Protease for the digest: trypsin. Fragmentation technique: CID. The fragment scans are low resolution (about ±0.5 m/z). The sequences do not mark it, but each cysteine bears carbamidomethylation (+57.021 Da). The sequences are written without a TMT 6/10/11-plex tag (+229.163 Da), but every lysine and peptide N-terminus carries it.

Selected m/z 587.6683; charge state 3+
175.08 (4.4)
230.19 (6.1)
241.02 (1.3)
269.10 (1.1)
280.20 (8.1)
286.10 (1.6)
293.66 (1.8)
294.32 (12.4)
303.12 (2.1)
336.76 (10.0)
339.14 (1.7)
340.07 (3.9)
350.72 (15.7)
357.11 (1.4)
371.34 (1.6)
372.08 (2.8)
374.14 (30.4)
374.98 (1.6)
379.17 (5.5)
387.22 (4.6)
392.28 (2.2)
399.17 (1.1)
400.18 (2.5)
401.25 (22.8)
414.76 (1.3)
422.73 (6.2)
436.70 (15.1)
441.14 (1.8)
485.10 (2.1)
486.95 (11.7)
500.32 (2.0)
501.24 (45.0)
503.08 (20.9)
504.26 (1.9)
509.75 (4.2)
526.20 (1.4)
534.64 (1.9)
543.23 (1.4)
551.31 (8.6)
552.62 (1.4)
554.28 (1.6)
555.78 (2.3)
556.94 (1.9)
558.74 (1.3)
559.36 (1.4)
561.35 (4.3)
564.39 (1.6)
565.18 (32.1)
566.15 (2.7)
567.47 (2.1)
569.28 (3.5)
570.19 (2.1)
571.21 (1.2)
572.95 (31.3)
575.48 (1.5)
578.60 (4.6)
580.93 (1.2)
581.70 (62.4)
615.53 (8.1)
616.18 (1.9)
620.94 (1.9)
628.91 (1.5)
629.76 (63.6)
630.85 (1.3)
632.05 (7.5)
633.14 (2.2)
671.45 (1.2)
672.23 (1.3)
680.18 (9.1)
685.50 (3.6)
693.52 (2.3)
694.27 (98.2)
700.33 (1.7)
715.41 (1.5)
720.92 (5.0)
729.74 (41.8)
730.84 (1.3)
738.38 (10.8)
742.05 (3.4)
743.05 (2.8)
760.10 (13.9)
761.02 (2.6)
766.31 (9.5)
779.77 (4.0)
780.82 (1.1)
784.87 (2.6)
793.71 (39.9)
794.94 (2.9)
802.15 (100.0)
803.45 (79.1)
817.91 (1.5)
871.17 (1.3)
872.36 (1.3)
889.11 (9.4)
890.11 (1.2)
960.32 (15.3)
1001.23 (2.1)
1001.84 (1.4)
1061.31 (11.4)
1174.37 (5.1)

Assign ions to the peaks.
b8++ = 694.27 | b7++ = 629.76 | prec-H2O+++ = 581.70 | b5++ = 501.24 | b9++ = 729.74 | b10++ = 793.71 | b6++ = 565.18 | y3 = 374.14 | b3++ = 401.25 | y4 = 503.08 | b2++ = 350.72 | y8 = 960.32 | b4++ or y7-NH3++ = 436.70 | y6 = 760.10 | b1++ = 294.32 | y9 = 1061.31 | y7 = 889.11 | y5 = 632.05 | y10 = 1174.37 | b9-H2O++ = 720.92 | y10-H2O++ = 578.60 | y1 = 175.08 | y6 M+1 = 761.02 | b10-H2O++ = 784.87 | y5 M+1 = 633.14 | y4-H2O = 485.10 | y2 = 303.12 | y4 M+1 = 504.26 | y3 M+1 = 374.98 | y7 M+1 = 890.11

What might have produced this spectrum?
* KITAEQEEAQR [very strong, 99%]